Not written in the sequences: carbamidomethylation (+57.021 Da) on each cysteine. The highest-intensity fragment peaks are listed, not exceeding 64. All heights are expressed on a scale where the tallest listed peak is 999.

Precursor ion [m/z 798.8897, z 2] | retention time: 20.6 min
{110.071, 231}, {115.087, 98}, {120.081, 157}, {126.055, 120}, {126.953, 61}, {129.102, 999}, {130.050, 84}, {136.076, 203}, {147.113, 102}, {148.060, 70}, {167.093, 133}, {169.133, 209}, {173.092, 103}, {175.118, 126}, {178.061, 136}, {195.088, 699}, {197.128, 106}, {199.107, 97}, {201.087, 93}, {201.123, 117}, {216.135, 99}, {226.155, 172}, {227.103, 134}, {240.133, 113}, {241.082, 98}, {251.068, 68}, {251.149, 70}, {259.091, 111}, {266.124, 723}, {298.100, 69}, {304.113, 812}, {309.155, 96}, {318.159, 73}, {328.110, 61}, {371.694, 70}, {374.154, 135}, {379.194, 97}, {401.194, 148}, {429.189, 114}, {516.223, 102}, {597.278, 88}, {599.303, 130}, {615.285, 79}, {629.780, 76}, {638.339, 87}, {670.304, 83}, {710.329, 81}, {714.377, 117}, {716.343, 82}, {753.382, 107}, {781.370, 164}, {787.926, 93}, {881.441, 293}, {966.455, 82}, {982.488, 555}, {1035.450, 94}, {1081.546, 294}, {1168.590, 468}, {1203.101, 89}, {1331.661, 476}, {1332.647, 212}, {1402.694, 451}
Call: GHAYSVTGATTVNYR
Assignment confidence: 0.99
Lower-ranked matches: none in contention
PTMs: none
Elemental formula: C69H105N21O23
Precursor mass error: -2.7 ppm
Bonds covered: 8 of 14
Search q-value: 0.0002
Stretches of unproven order: G1-H2, G8-A9, T10-Y14
Matched peaks:
{110.071, 231} Imm-H, {115.087, 98} ?, {120.081, 157} ?, {126.055, 120} ?, {126.953, 61} ?, {129.102, 999} ?, {130.050, 84} ?, {136.076, 203} Imm-Y, {147.113, 102} ?, {148.060, 70} ?, {167.093, 133} a2, {169.133, 209} ?, {173.092, 103} internal AT, {175.118, 126} y1, {178.061, 136} ?, {195.088, 699} b2, {197.128, 106} ?, {199.107, 97} ?, {201.087, 93} ?, {201.123, 117} internal VT, {216.135, 99} ?, {226.155, 172} ?, {227.103, 134} ?, {240.133, 113} ?, {241.082, 98} ?, {251.068, 68} ?, {251.149, 70} ?, {259.091, 111} ?, {266.124, 723} b3, {298.100, 69} ?, {304.113, 812} ?, {309.155, 96} ?, {318.159, 73} ?, {328.110, 61} ?, {371.694, 70} ?, {374.154, 135} ?, {379.194, 97} ?, {401.194, 148} a4, {429.189, 114} b4, {516.223, 102} b5, {597.278, 88} b6-H2O, {599.303, 130} ?, {615.285, 79} b6, {629.780, 76} ?, {638.339, 87} ?, {670.304, 83} ?, {710.329, 81} ?, {714.377, 117} ?, {716.343, 82} b7, {753.382, 107} y6, {781.370, 164} ?, {787.926, 93} ?, {881.441, 293} y8, {966.455, 82} ?, {982.488, 555} y9, {1035.450, 94} ?, {1081.546, 294} y10, {1168.590, 468} y11, {1203.101, 89} ?, {1331.661, 476} y12, {1332.647, 212} ?, {1402.694, 451} y13

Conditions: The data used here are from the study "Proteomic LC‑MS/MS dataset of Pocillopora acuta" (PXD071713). Organism of origin: Pocillopora acuta. The study asks which coral proteins change at the onset of metamorphosis, from swimming planula to the metamorphosis-committed settler (stage 4). Pools of larvae from distinct brooding Pocillopora acuta parent colonies were sampled at both stages to consider maternal carry-over effects. Recorded for this sample: material: whole larvae (pool of 10); time: planula larva. The proteins were cleaved with trypsin. Precursors were fragmented using HCD; instrument: Q Exactive HF.